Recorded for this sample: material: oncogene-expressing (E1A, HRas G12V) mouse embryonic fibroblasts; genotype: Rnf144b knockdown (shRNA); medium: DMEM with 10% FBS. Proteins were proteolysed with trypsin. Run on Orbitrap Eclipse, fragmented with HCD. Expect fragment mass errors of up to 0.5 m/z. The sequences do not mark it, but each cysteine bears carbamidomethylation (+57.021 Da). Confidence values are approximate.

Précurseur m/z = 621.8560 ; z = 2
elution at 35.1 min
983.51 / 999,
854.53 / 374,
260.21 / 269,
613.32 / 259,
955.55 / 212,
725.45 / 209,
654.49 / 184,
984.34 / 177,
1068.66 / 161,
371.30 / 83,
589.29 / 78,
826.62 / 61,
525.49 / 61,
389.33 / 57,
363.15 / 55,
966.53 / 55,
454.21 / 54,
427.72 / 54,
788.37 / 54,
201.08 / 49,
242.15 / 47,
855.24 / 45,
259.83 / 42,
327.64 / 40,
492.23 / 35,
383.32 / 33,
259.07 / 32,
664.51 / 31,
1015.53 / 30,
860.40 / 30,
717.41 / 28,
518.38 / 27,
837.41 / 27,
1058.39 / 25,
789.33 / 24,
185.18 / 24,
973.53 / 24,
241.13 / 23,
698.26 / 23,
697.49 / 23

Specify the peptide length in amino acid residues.
Peptide length = 11 residues.

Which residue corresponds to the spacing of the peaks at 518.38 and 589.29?
The interval measures 70.91 and matches alanine (A), residue mass 71.04.

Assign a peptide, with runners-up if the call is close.
RLLAAEAEELK, probability 0.99

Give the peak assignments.
260.21 is y2, 371.30 is y3-H2O, 383.32 is b3, 389.33 is y3, 454.21 is b4, 518.38 is y4, 525.49 is b5, 589.29 is y5, 654.49 is b6, 697.49 is a7, 725.45 is b7, 837.41 is b8-NH3, 854.53 is b8, 860.40 is y8, 955.55 is y9-H2O or a9, 966.53 is b9-NH3, 973.53 is y9, 983.51 is b9, 984.34 is b9 isotope, 1068.66 is y10-H2O or a10